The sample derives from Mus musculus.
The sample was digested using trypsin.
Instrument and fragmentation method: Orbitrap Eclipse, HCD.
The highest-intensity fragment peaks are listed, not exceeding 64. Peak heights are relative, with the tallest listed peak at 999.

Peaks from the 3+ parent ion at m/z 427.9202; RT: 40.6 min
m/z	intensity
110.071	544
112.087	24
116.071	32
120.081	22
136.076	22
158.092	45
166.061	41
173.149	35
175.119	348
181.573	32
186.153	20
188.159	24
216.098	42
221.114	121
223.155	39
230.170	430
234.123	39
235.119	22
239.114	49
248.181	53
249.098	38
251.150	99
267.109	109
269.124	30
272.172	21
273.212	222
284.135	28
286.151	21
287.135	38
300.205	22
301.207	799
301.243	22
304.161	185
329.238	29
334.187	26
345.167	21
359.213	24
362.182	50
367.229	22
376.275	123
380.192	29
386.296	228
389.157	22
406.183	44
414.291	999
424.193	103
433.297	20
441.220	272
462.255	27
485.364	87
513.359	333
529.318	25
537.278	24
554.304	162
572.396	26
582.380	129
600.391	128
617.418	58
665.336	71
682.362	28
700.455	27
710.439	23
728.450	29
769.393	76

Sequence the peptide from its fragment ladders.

Neutral mass 1280.739 Da (precursor m/z 427.9202, 3+).

y ions, from the C-terminus, starting at water plus a proton (19.018):
y1 175.119: +156.101 = R
y2 304.161: +129.042 = E
y3 441.220: +137.059 = H
y4 554.304: +113.084 = L/I
y5 682.362: +128.058 = Q
y6 769.393: +87.031 = S
Subtracting the last y ion from MH+: 512.35 = an unresolved gap

The b ions, taken from the N-terminus, build up from a proton (1.007):
b1 301.207: +300.200 = A with the terminal +229.16
b2 414.291: +113.084 = L/I
b3 513.359: +99.068 = V
b4 600.391: +87.032 = S
b5 728.450: +128.059 = Q

Peptide matched to the spectrum: [TMT6plex]-ALVSQLHER, computed mass 1280.740 Da. The ladders do not distinguish L from I.

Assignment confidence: 99%
Peak identities: immonium H = 110.071 | immonium R-NH3 = 112.087 | y1-NH3 = 158.092 | y1 = 175.119 | internal SQ = 216.098 | y3 2+ = 221.114 | internal LH-CO = 223.155 | tag ion = 230.170 | internal HE-CO = 239.114 | internal HE-H2O = 249.098 | internal LH = 251.150 | internal HE = 267.109 | a1 = 273.212 | y2-H2O = 286.151 | y2-NH3 = 287.135 | b1 = 301.207 | y2 = 304.161 | internal LHE-H2O = 362.182 | internal LHE = 380.192 | a2 = 386.296 | b2 = 414.291 | y3-NH3 = 424.193 | y3 = 441.220 | a3 = 485.364 | b3 = 513.359 | y4-NH3 = 537.278 | y4 = 554.304 | a4 = 572.396 | b4-H2O = 582.380 | b4 = 600.391 | y5-NH3 = 665.336 | y5 = 682.362 | a5 = 700.455 | b5-H2O = 710.439 | b5 = 728.450 | y6 = 769.393